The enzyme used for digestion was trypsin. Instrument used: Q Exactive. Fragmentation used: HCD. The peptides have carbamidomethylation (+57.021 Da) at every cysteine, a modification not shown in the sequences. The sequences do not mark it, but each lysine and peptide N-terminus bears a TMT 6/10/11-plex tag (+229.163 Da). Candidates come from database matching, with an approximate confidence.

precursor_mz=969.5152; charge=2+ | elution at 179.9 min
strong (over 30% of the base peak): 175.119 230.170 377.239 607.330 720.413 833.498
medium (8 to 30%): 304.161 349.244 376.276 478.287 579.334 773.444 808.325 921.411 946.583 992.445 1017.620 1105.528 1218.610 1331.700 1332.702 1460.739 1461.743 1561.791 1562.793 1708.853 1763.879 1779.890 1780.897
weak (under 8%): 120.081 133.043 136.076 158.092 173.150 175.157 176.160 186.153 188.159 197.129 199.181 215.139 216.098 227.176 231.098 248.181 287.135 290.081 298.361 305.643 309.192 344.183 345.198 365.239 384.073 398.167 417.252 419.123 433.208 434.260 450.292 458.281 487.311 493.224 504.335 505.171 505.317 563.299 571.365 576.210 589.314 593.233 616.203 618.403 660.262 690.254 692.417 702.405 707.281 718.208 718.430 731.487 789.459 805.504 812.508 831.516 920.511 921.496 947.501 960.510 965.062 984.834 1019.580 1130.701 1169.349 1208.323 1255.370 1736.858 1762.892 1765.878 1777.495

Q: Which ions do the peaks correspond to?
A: imm(F) 120.081, imm(C(cam)) 133.043, y1-NH3 158.092, y1 175.119, internal-IT-H2O 197.129, internal-LL-CO 199.181, internal-IT 215.139, internal-TN 216.098, internal-LL 227.176, cleaved tag 230.170, internal-TE 231.098, y2-NH3 287.135, internal-CE 290.081, y2 304.161, internal-TEL 344.183, a1 349.244, b1 377.239, internal-CEE 419.123, y3 433.208, a2 450.292, b2 478.287, internal-TNCE 505.171, y4-NH3 576.210, a3 579.334, b3-H2O 589.314, y4 593.233, b3 607.330, y5-NH3 690.254, a4 692.417, b4-H2O 702.405, y5 707.281, b4 720.413, a5 805.504, y6 808.325, b5 833.498, y7 921.411, b6 946.583, prec-H2O^2+ 960.510, y8 992.445, b7 1017.620, y9 1105.528, b8 1130.701, y10 1218.610, y11 1331.700, y11 isotope 1332.702, y12 1460.739, y12 isotope 1461.743, y13 1561.791, y13 isotope 1562.793

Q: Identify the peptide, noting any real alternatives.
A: FTELLLAITNCEER
Match probability: 0.99

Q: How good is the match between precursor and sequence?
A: The m/z should be 969.5138 in theory, so the error is +1.4 ppm.

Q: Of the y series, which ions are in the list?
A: y1, y2, y3, y4, y5, y6, y7, y8, y9, y10, y11, y12 and y13.

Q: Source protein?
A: Ubiquitin carboxyl-terminal hydrolase CYLD (CYLD, Q9NQC7), residues 96 to 109.

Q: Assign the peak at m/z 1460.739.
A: m/z 1460.739 = y12; the last 12 residues (ELLLAITNCEER), charge 1+.